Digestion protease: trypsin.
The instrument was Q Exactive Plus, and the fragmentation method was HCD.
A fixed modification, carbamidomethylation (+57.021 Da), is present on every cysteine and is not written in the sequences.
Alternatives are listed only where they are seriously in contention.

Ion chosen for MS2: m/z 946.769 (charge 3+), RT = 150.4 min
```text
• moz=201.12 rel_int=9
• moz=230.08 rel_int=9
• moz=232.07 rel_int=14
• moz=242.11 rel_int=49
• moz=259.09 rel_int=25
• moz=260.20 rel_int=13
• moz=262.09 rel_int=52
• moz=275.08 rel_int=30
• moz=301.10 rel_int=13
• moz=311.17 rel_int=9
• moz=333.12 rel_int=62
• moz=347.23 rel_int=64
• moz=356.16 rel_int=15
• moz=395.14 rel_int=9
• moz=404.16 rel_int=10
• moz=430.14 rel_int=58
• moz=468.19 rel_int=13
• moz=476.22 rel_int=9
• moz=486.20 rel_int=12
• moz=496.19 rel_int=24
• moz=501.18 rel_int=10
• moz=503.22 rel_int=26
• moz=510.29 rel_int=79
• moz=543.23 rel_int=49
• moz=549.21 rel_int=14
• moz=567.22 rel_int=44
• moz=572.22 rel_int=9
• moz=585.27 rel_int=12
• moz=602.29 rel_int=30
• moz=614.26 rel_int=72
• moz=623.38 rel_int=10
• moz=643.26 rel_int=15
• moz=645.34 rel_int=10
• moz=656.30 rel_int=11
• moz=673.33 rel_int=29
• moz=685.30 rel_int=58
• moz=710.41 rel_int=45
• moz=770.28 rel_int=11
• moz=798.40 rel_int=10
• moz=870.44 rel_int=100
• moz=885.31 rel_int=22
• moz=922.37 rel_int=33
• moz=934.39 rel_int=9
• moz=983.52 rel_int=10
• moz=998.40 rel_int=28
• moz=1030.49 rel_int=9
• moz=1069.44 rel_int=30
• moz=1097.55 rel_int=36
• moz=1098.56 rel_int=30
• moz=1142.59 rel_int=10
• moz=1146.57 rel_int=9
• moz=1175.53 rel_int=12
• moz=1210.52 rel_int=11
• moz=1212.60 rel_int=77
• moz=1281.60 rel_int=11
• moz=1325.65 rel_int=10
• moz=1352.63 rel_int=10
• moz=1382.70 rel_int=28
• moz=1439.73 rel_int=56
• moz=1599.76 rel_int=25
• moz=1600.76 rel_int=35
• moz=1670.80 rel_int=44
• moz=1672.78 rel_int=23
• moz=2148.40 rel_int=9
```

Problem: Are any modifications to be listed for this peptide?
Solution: No modifications to list.

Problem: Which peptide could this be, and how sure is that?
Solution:
1. TCAYAPSGNFVACGGLDNICSIYSLK, probability 99%

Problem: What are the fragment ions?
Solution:
260.20 y2
347.23 y3
510.29 y4
623.38 y5
710.41 y6
870.44 y7
983.52 y8
1097.55 y9
1212.60 y10
1382.70 y12
1439.73 y13
1599.76 y14
1670.80 y15
262.09 b2
333.12 b3
496.19 b4
567.22 b5
922.37 b9
1069.44 b10
549.21 b5-H2O
468.19 a4
201.12 internal-SI
230.08 internal-DN
232.07 internal-CA
242.11 internal-PSG
275.08 internal-CGG
356.16 internal-PSGN
395.14 internal-CAY
503.22 internal-PSGNF
602.29 internal-PSGNFV
1600.76 y14 M+1

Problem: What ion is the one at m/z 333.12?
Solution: The ion at m/z 333.12 is b3, corresponding to the first 3 residues (TCA), charge 1+.

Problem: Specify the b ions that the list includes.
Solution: b2, b3, b4, b5, b9 and b10.

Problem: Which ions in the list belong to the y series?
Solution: y2, y3, y4, y5, y6, y7, y8, y9, y10, y12, y13, y14 and y15.

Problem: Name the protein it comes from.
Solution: Guanine nucleotide-binding protein G(I)/G(S)/G(T) subunit beta-2 (Gnb2, P62880), residues 102 to 127.